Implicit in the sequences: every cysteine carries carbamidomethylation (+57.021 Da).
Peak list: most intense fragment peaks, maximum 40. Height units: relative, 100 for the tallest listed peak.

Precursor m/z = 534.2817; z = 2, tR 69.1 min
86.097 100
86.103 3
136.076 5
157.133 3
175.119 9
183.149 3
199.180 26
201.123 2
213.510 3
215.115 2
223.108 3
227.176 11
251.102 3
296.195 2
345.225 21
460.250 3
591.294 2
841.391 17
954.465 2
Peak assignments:
175.119	y1
345.225	y3
460.250	y4
591.294	y5
841.391	y7
954.465	y8
227.176	b2
215.115	y2-NH3
296.195	b3-H2O
199.180	a2
201.123	int. LS
223.108	int. SY-CO
251.102	int. SY
86.097	L/I immonium
136.076	Y immonium
Shortlist:
- ILSYMDIGR, 0.99
Modified residues: none
Theoretical neutral mass: 1066.5481 Da
Mass error: +0.7 ppm
Explained intensity: 95%
Order taken from the database: S3-Y4, I7-G8

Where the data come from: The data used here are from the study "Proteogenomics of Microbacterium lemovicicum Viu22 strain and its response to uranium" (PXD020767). The sample comes from Microbacterium sp. LEw-1055. The sample: strain: Viu22. Digestion enzyme: trypsin. Measurements were performed with Q Exactive HF as the instrument.